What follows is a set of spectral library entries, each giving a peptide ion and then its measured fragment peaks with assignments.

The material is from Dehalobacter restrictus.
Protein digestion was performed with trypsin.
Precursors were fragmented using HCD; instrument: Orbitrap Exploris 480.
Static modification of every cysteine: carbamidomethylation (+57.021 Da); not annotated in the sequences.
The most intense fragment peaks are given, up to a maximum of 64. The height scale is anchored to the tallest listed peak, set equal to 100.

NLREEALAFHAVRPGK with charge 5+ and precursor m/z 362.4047
110.071[46] = Imm-H
120.081[43] = Imm-F
129.102[11] = y1-H2O
136.076[8]
141.102[13]
143.118[13]
146.081[13]
147.113[9] = y1
157.134[20] = int(AL-CO)
159.113[9]
175.119[8]
175.595[8]
184.097[6]
185.128[9] = int(AL)
191.118[11]
200.139[7] = a2
201.123[7]
203.576[6]
204.135[5] = y2
209.104[8] = int(HA)
246.135[5]
251.047[6]
255.489[12] = y7^3
268.109[6]
285.135[19] = int(FH)
292.140[8]
301.187[9] = y3
304.176[13]
314.201[15] = y6^2
318.682[15]
319.111[5]
320.207[37]
325.198[6]
328.191[31] = y9^3
350.182[10]
356.171[17] = int(AFH)
365.885[11] = y10^3
371.240[10]
382.730[100] = y7^2
415.195[8] = int(REE)
425.214[15]
427.735[6]
454.240[8]
456.264[35] = y8^2
459.283[5]
479.225[6]
484.323[30]
486.230[10] = int(REEA)
491.783[68] = y9^2
499.298[7]
528.278[9] = int(LREE)
548.326[17] = y10^2
556.356[23] = y5
583.284[9]
597.404[7]
599.314[12]
608.268[7]
609.300[5]
626.426[6]
627.393[60] = y6
653.326[6]
654.321[5]
654.430[16]
764.453[13] = y7
Confidence: firm